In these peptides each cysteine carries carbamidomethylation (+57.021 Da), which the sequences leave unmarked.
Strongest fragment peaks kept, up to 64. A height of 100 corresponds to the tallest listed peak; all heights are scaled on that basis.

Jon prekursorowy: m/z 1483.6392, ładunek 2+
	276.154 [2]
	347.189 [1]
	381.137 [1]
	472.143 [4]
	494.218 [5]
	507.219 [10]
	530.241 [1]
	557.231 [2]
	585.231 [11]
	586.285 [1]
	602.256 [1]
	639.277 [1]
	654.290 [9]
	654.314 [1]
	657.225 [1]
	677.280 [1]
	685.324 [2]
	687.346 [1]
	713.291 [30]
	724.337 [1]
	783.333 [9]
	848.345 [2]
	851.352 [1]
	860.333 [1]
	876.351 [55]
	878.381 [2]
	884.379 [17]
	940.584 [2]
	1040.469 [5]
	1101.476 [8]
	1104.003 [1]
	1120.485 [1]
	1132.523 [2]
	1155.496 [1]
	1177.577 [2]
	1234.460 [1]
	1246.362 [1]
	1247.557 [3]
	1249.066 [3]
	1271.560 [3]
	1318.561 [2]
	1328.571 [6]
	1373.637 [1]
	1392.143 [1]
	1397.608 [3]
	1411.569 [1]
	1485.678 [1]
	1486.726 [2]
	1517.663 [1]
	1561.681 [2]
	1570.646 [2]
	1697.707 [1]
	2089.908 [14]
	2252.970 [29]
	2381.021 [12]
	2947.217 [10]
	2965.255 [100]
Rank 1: QAECLQYPQPAQFSYDGVTEFCAEK [90%]
Modified residues: only the fixed ones
Molecular formula: C130H188N32O44S2
Calculated mass: 2965.2899 Da
Precursor error: -8.8 ppm
Bond coverage: 10 of 24
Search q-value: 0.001
Measured neutral mass: 2965.264 Da
Order not fixed by the main ion series: Q1-L5, Q6-S14, G17-V18, E24-K25
Peak assignments: y2 (276.154), y3 (347.189), y4 (507.219), y5 (654.290), y6 (783.333), y7 (884.379), y9 (1040.469), y10 (1155.496), y11 (1318.561), b5 (602.256), b4-NH3 (472.143), b5-NH3 (585.231), b6-NH3 (713.291), b7-NH3 (876.351), b9-NH3 (1101.476), b12-NH3 (1397.608)

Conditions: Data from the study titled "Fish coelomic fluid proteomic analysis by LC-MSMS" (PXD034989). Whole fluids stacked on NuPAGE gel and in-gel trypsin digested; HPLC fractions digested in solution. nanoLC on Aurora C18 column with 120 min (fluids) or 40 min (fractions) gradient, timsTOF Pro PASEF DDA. Digested with trypsin. Data acquired on timsTOF Pro.